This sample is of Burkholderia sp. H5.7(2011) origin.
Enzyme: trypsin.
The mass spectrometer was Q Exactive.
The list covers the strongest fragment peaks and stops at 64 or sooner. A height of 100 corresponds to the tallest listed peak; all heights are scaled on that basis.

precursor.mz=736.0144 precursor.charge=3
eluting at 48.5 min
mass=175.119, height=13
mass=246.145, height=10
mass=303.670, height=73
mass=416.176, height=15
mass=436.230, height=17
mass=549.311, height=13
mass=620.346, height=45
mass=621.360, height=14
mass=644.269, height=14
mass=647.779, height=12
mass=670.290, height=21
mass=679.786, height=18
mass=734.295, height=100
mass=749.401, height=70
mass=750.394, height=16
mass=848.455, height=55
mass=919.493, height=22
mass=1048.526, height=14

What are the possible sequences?
M[+15.9949]M[+15.9949]RPGEPPTEEAVEALFNR (confidence 0.98)

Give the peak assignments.
y1 at 175.119, b7^2+ at 416.176, y3 at 436.230, y4 at 549.311, y5 at 620.346, b11^2+ at 644.269, b6-64 at 670.290, b12^2+ at 679.786, b6 at 734.295, y6 at 749.401, y7 at 848.455, y8 at 919.493, y9 at 1048.526

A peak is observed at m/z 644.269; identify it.
Ion: b11^2+. m/z: 644.269. Corresponds to the first 11 residues (MMRPGEPPTEE), charge 2+.

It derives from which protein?
DNA-directed RNA polymerase subunit beta (rpoB, A0A2S8I1E8, Burkholderia cepacia), residues 375 to 393; the same sequence is also encoded elsewhere (other genes: 1).

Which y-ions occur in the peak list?
y1, y3, y4, y5, y6, y7, y8 and y9.